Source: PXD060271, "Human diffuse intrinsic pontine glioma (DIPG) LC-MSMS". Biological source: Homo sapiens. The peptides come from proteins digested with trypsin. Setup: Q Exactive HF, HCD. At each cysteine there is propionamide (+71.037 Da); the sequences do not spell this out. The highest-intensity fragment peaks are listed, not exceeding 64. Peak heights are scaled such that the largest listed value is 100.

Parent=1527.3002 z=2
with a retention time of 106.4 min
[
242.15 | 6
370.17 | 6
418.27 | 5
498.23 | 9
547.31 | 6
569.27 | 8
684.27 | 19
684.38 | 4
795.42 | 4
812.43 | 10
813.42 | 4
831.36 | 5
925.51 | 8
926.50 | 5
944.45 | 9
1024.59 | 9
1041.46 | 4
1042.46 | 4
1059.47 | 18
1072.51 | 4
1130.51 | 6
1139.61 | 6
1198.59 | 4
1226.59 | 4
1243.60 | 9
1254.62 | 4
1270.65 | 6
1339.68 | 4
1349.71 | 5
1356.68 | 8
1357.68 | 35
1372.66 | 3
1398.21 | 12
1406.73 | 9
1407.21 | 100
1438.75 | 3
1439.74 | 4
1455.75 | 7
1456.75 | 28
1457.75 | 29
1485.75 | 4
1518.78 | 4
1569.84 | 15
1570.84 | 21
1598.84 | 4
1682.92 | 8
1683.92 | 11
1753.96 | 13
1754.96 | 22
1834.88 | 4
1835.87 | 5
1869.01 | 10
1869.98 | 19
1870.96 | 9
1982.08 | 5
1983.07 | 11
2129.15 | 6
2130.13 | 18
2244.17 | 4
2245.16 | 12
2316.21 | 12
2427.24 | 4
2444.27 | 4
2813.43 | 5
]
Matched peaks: y4 at 418.27, y5 +E at 547.31, y6 +H at 684.38, y7 +Q at 812.43, y8 +I at 925.51, y9 +V at 1024.59, y10 +D at 1139.61, y11 +M at 1270.65, y12 +S at 1357.68, y13 +V at 1456.75, y14 +I at 1569.84, y15 +L at 1682.92, y16 +A at 1753.96, y17 +D at 1869.01, y18 +L at 1982.08, y19 +F at 2129.15, y20 +D at 2244.17, y26²⁺ at 1406.73, b2 +IQ at 242.15, b10 at 1072.51, y7-NH3 at 795.42, y12-H2O at 1339.68, y13-H2O at 1438.75, y13-NH3 at 1439.74, y26-NH3²⁺ at 1398.21, precursor-NH3²⁺ at 1518.78, int(QPGS) at 370.17, int(PGSQQ) at 498.23, int(PGSQQA) at 569.27, y13 iso1 at 1457.75, y14 iso1 at 1570.84, y15 iso1 at 1683.92, y16 iso1 at 1754.96, y18 iso1 at 1983.07
Sequences that fit: {"IQPGSQQADFLDALIVSMDVIQHETIGK": "90%"}
Molecular formula: C134H217N35O44S | Theoretical neutral mass: 3052.5539 Da | Precursor mass error: +10.4 ppm | Bond coverage: 18 of 27 | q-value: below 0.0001 | Protein: X-ray repair cross-complementing protein 5 (XRCC5, P13010) | Location: 98-125 | Protein's organism: Homo sapiens | Neutral mass: 3052.586 Da